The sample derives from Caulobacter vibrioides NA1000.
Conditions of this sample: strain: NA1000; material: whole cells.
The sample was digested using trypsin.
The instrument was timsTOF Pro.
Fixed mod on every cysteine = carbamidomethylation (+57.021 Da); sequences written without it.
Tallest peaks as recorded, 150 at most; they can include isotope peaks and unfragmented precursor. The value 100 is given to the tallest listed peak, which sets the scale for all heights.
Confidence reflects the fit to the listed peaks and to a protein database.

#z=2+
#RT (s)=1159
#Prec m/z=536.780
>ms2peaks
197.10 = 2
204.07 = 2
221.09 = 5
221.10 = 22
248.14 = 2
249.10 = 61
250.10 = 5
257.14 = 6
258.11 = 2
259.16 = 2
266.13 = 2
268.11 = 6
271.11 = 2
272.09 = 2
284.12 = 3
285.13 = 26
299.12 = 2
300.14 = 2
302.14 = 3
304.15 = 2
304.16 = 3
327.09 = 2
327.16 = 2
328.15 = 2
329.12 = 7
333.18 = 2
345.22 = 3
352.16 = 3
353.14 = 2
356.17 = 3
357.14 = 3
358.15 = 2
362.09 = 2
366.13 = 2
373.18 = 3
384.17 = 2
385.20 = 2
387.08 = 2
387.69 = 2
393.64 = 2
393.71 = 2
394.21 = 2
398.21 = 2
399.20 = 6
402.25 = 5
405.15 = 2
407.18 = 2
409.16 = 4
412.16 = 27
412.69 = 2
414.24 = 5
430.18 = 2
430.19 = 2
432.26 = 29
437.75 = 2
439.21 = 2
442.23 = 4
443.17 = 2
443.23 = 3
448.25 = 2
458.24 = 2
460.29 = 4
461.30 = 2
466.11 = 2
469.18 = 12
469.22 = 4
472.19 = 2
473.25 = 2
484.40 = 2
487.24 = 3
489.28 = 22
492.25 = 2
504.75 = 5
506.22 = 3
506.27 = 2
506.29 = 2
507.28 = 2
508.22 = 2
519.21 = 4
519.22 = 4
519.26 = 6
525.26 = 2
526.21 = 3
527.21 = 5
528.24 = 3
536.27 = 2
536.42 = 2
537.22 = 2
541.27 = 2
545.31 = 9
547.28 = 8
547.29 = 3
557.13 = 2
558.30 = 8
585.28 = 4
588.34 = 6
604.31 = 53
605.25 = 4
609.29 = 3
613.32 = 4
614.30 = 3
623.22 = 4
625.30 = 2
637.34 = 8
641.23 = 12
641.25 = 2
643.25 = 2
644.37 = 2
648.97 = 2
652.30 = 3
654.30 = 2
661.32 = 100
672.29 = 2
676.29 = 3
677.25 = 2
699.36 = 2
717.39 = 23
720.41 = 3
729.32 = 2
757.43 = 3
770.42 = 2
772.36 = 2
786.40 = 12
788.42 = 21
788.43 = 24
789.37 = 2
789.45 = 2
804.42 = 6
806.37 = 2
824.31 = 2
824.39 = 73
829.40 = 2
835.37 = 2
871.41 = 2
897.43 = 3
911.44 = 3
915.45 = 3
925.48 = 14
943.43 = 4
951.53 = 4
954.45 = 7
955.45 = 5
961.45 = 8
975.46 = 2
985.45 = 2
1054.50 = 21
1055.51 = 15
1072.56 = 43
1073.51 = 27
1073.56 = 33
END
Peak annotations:
285.13  b2
788.43  y7
717.39  y6
925.48  y8
588.34  y5
257.14  a2
460.29  y4
356.17  b3
770.42  y7-H2O
Proposed sequence: FHAEQITAR (fairly high, 90%)
PTMs: none; Monoisotopic mass: 1071.5461 Da; Source protein: Translocation and assembly module TamB C-terminal domain-containing protein (CCNA_01676, A0A0H3C8I6); Measured neutral mass: 1071.545 Da